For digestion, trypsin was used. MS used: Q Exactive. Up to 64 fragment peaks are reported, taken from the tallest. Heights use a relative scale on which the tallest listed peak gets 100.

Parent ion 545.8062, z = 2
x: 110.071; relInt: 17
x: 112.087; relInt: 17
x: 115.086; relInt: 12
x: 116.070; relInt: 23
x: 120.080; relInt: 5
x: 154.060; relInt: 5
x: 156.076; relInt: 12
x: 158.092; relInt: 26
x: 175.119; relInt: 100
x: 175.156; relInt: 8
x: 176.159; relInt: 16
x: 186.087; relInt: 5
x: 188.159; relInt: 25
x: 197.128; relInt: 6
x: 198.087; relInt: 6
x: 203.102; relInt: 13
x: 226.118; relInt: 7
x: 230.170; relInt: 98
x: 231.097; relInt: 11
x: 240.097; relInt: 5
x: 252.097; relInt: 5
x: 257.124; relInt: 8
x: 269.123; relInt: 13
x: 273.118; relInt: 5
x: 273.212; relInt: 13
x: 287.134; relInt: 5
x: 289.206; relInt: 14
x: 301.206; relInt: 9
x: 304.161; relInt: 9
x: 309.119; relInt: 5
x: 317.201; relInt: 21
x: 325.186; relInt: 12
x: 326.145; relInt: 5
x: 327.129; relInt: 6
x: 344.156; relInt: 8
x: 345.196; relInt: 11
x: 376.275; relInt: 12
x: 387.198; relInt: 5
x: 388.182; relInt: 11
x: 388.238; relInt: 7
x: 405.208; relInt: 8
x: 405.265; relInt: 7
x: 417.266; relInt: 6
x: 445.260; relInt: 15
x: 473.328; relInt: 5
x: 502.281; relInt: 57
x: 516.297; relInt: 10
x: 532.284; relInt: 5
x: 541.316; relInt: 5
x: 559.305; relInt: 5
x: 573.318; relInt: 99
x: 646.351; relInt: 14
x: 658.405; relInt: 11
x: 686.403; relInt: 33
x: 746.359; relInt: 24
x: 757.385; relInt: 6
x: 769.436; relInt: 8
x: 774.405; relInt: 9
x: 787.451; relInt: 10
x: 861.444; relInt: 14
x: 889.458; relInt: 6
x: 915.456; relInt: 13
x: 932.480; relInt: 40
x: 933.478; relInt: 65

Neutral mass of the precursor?
1089.598 Da, obtained as 2 × (m/z − 1.00728).

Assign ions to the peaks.
mz,ion
175.119,y1 +R
304.161,y2 +E
405.208,y3 +T
646.351,y6 +GAI
774.405,y7 +Q
317.201,b1 +(tmt)-S
445.260,b2 +Q
502.281,b3 +G
573.318,b4 +A
686.403,b5 +I
787.451,b6 +T
158.092,y1-NH3
287.134,y2-NH3
387.198,y3-H2O
388.182,y3-NH3
757.385,y7-NH3
769.436,b6-H2O
289.206,a1
417.266,a2
658.405,a5
186.087,int(QG)
203.102,int(TE-CO)
231.097,int(TE)
257.124,int(QGA)
112.087,imm(R-NH3)
230.170,intact tag

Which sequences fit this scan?
(tmt)-SQGAITER
Confidence in the match: 0.99

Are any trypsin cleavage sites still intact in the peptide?
No missed cleavages.

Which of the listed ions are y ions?
y1, y2, y3, y6 and y7.